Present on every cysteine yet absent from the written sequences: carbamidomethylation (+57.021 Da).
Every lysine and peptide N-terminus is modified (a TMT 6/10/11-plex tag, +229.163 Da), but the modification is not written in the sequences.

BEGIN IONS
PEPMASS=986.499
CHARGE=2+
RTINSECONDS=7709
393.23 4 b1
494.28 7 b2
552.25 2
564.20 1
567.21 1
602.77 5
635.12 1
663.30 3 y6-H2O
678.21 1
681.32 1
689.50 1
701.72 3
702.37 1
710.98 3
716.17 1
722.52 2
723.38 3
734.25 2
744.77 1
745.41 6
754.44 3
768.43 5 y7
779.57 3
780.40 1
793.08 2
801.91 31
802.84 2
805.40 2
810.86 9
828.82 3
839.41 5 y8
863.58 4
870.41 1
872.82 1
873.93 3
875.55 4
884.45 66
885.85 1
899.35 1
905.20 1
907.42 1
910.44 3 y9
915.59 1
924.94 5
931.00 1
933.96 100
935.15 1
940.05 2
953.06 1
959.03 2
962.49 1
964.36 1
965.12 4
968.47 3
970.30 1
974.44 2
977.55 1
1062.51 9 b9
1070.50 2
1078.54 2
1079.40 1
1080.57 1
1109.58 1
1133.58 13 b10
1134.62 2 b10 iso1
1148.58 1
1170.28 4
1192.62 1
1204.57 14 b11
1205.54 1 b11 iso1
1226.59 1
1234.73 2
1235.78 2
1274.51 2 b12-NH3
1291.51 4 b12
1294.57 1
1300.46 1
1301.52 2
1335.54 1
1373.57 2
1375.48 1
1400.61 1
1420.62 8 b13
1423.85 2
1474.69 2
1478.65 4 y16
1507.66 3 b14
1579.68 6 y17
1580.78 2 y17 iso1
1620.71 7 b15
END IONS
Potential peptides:
  YTPSGQAGAAASESLFVS [99%]
Calculated monoisotopic mass: 1970.9788 Da
Bonds covered: 9 of 17
Species: Homo sapiens
Neutral mass: 1970.983 Da
Peptide ends: one end was not made by the enzyme

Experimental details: Species: Homo sapiens. The sample: run type: fraction series; strain: Jurkat; material: cells; health: T-cell acute lymphoblastic leukemia cell line; time: 4 hours; tmt channels: vehicle (DMSO) x3, ALV1 1 µM, ALV2 1 µM; fraction: 4. Enzyme used for proteolysis: trypsin. Instrument: Orbitrap Fusion Lumos, CID. Fragments were measured at unit resolution, so match them within 0.5 m/z.